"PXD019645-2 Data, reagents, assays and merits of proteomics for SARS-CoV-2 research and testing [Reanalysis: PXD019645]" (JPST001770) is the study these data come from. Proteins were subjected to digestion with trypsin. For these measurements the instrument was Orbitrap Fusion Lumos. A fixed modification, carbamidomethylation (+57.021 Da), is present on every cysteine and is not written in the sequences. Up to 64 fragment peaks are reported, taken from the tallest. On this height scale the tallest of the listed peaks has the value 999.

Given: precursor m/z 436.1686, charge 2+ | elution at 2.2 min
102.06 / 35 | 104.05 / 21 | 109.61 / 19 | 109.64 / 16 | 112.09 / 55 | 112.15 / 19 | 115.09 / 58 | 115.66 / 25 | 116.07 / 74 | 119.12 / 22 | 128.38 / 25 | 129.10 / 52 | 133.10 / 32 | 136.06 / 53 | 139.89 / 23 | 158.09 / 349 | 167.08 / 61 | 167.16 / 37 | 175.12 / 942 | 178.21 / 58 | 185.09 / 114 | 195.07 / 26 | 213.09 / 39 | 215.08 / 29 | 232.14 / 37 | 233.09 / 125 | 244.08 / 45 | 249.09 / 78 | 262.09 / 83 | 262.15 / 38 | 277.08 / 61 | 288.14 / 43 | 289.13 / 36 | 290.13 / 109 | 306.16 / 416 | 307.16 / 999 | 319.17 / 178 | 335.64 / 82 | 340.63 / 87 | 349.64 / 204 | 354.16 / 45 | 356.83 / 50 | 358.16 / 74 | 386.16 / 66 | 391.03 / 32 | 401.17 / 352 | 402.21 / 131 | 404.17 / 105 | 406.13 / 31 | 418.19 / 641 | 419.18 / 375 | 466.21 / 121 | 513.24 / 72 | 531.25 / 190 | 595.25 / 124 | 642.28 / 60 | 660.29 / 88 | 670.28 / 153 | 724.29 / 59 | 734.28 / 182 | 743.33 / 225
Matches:
1. M(ox)EEM(ox)GSR | 0.99
Elemental formula: C31H54N10O15S2
Mass error: +1.7 ppm
Cleavages seen: 6 of 6
Residues whose order the peaks leave open: none
Ion assignments:
102.06 / 35 = imm. E | 104.05 / 21 = imm. M | 109.61 / 19 = ? | 109.64 / 16 = ? | 112.09 / 55 = imm. R-NH3 | 112.15 / 19 = ? | 115.09 / 58 = ? | 115.66 / 25 = ? | 116.07 / 74 = ? | 119.12 / 22 = ? | 128.38 / 25 = ? | 129.10 / 52 = ? | 133.10 / 32 = ? | 136.06 / 53 = ? | 139.89 / 23 = ? | 158.09 / 349 = y1-NH3+ | 167.08 / 61 = ? | 167.16 / 37 = ? | 175.12 / 942 = y1+ | 178.21 / 58 = ? | 185.09 / 114 = ? | 195.07 / 26 = ? | 213.09 / 39 = b2-CH4SO+ | 215.08 / 29 = ? | 232.14 / 37 = ? | 233.09 / 125 = ? | 244.08 / 45 = ? | 249.09 / 78 = a2+ | 262.09 / 83 = ? | 262.15 / 38 = y2+ | 277.08 / 61 = b2+ | 288.14 / 43 = ? | 289.13 / 36 = ? | 290.13 / 109 = ? | 306.16 / 416 = ? | 307.16 / 999 = ? | 319.17 / 178 = y3+ | 335.64 / 82 = ? | 340.63 / 87 = ? | 349.64 / 204 = ? | 354.16 / 45 = ? | 356.83 / 50 = ? | 358.16 / 74 = ? | 386.16 / 66 = ? | 391.03 / 32 = ? | 401.17 / 352 = ? | 402.21 / 131 = y4-CH4SO+ | 404.17 / 105 = parent-CH4SO++ | 406.13 / 31 = b3+ | 418.19 / 641 = ? | 419.18 / 375 = ? | 466.21 / 121 = y4+ | 513.24 / 72 = ? | 531.25 / 190 = y5-CH4SO+ | 595.25 / 124 = y5+ | 642.28 / 60 = ? | 660.29 / 88 = y6-CH4SO+ | 670.28 / 153 = ? | 724.29 / 59 = y6+ | 734.28 / 182 = ? | 743.33 / 225 = ?